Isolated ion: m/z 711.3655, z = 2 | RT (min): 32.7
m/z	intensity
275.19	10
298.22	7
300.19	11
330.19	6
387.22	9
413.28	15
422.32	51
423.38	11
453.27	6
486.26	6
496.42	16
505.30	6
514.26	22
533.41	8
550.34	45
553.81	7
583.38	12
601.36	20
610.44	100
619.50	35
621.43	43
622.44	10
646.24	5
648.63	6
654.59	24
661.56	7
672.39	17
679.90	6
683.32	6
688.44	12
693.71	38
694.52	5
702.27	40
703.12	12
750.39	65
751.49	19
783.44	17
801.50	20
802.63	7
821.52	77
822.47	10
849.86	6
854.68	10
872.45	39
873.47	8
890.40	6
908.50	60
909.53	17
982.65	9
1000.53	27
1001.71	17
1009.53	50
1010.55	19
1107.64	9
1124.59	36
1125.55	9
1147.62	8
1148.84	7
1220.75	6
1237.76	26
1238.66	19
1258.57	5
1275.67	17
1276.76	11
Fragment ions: y2+ = 275.19, b3+ = 298.22, b4+ = 413.28, y3+ = 422.32, y3+ iso1 = 423.38, a5+ = 486.26, b5-H2O+ or y9-H2O++ = 496.42, y9++ = 505.30, b5+ = 514.26, y4-NH3+ = 533.41, y4+ = 550.34, y10-H2O++ = 553.81, b6-H2O+ = 583.38, b6+ = 601.36, y11++ = 619.50, y5+ = 621.43, y5+ iso1 = 622.44, b7+ = 672.39, parent-H2O++ = 702.27, y6+ = 750.39, y6+ iso1 = 751.49, b8-H2O+ = 783.44, b8+ = 801.50, b8+ iso1 = 802.63, y7+ = 821.52, y7+ iso1 = 822.47, b9+ = 872.45, b9+ iso1 = 873.47, y8-H2O+ = 890.40, y8+ = 908.50, y8+ iso1 = 909.53, b10+ = 1000.53, b10+ iso1 = 1001.71, y9+ = 1009.53, y9+ iso1 = 1010.55, y10-NH3+ = 1107.64, y10+ = 1124.59, y10+ iso1 = 1125.55, b11+ = 1147.62, y11-NH3+ = 1220.75, y11+ = 1237.76, y11+ iso1 = 1238.66, b12-NH3+ = 1258.57, b12+ = 1275.67, b12+ iso1 = 1276.76
Leading candidate: LALDTSAEAQFQK
Confidence in the match: 99%
Modified residues: none | Formula: C62H100N16O22 | Monoisotopic mass: 1420.7198 Da | Error: -2.4 ppm | Protein match: p22 protein (Tb06.4M18.910, Q584R4)

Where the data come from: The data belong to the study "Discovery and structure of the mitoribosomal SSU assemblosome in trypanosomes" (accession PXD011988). The sample was sourced from Trypanosoma brucei brucei TREU927. Affinity-purified small subunit assembly intermediate of the Trypanosoma brucei mitochondrial ribosome was analysed by LC-MS/MS to inventory mitoribosomal proteins and maturation factors. The inventory supported a cryo-EM structure. No comparison groups are designed. Recorded for this sample: strain: TREU927; material: affinity-purified mitoribosomal small subunit assembly intermediate. The proteins underwent trypsin digestion. Spectrometer: LTQ Orbitrap Elite. MS2 resolution: low (0.5 m/z tolerance).